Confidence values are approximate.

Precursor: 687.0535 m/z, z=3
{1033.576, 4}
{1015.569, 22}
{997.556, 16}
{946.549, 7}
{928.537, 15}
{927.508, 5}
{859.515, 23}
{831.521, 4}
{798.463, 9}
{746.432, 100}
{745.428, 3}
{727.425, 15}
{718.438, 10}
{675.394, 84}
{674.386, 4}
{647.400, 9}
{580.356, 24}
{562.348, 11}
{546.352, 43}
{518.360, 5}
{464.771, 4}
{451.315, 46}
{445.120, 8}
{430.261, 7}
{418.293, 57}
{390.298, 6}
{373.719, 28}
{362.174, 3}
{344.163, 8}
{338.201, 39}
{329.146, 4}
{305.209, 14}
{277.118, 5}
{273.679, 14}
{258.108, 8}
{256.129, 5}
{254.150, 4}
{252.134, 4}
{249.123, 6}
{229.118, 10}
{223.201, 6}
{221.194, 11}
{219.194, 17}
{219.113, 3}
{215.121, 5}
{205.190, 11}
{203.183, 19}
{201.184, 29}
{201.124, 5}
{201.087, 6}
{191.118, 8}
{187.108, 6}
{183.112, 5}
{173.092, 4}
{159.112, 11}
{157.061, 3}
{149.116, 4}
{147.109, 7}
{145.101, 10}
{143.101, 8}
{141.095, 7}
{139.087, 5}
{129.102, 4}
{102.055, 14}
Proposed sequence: (itraq8)-LQEALSSVEAFEK(itraq8) (0.99)
Mods: an iTRAQ 8-plex tag on the N-terminus and an iTRAQ 8-plex tag on K13
Precursor mass error: -3.5 ppm
Intensity explained: 67%
Bonds covered: 12 of 12
Observed mass: 2058.139 Da
Annotation: imm E (102.055); int SV-CO (159.112); int EA-CO (173.092); int LS-H2O (183.112); int SV (187.108); int AF-CO (191.118); int EA (201.087); int LS (201.124); int AF (219.113); int VE (229.118); int FE-CO (249.123); int QE (258.108); int FE (277.118); intact tag (305.209); int QEA (329.146); a1 (390.298); b1 (418.293); y1 (451.315); a2 (518.360); b2 (546.352); y2-H2O (562.348); y2 (580.356); a3 (647.400); b3 (675.394); a4 (718.438); y3 (727.425); b4 (746.432); y4 (798.463); a5 (831.521); b5 (859.515); y5 (927.508); b6-H2O (928.537); b6 (946.549); b7-H2O (1015.569); b7 (1033.576)

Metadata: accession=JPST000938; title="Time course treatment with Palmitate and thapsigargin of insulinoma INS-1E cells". In terms of species, the sample is from Rattus rattus. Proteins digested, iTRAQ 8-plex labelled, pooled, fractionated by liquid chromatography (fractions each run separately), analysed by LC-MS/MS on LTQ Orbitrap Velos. Sample details: material: INS-1E insulinoma cells; strain: INS-1E. The digestion used trypsin. Data were collected with HCD fragmentation on LTQ Orbitrap Velos.